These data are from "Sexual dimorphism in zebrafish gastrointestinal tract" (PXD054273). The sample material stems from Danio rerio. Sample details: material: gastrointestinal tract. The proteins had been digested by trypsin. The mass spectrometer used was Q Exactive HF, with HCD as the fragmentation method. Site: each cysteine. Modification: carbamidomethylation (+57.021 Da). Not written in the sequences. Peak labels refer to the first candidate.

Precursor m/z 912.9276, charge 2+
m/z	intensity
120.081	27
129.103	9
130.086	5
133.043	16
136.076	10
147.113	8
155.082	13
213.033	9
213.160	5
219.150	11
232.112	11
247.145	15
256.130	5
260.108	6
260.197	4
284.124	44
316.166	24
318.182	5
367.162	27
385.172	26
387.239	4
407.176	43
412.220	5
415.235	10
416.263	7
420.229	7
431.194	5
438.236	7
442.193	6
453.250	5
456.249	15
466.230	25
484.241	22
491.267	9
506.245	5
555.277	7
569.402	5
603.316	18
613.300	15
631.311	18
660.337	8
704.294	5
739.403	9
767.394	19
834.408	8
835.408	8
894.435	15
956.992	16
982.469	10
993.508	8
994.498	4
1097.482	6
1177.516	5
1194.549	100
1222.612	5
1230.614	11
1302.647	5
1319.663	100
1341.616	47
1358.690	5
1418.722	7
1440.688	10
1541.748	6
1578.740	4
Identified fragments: 1194.549 = y10+; 1341.616 = y11+; 284.124 = b3+; 367.162 = b4-H2O+; 120.081 = F immonium; 385.172 = b4+; 466.230 = b5-H2O+; 484.241 = b5+; 631.311 = b6+; 603.316 = a6+; 133.043 = C(cam) immonium; 247.145 = internal-VF; 456.249 = a5+; 613.300 = b6-H2O+; 155.082 = b2+; 219.150 = internal-VF-CO; 1440.688 = y12+; 982.469 = y8+; 491.267 = y4+; 129.103 = y1-H2O+; 147.113 = y1+; 420.229 = y3+; 1541.748 = y13+; 130.086 = y1-NH3+; 256.130 = a3+; 704.294 = internal-PDFTNE; 1177.516 = y10-NH3+; 260.197 = y2+
Possible peptides:
1. PGETVFPDFTNEACIK (near certain, 99%)
Elemental formula: C81H121N19O27S
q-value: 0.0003
From protein: Sucrase-isomaltase, intestinal (si, A0AC58HWA7)
Precursor neutral mass: 1823.841 Da
Termini: one end was not made by the enzyme
Stretches of unproven order: P1-G2, P7-D8, F9-E12